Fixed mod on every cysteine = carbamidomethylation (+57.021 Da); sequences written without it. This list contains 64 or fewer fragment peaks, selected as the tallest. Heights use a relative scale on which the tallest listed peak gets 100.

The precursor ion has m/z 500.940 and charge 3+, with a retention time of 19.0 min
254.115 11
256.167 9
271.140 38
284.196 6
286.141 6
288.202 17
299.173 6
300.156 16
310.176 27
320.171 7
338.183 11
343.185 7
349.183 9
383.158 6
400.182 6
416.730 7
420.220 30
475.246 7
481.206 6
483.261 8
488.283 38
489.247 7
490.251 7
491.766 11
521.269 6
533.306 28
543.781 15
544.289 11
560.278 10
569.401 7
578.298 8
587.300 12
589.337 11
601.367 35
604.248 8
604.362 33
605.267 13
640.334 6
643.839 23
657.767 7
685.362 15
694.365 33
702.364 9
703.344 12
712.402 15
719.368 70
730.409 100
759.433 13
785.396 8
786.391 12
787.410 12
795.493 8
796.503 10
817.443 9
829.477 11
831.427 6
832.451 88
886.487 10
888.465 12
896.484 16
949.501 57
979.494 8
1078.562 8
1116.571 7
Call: LTLSHPDNTLVYK 0.99
Calculated mass: 1499.7984 Da; Cleavages seen: 7 of 12; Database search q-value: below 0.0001; Observed mass: 1499.798 Da
Ion assignments: 310.176 is y2 | 475.246 is y8²⁺ | 490.251 is b9²⁺ | 543.781 is y9²⁺ | 578.298 is y10-H2O²⁺ | 587.300 is y10²⁺ | 643.839 is y11²⁺ | 685.362 is y12-H2O²⁺ | 694.365 is y12²⁺ | 949.501 is y8 | 979.494 is b9
Further peaks fit a co-eluting peptide: AVLDALASSR (2+, m/z 501.78): 284.196 is b3 | 349.183 is y3 | 420.220 is y4 | 533.306 is y5 | 719.368 is y7 | 832.451 is y8

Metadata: Cleaved with trypsin. Acquisition details: instrument Orbitrap Exploris 480, fragmentation HCD.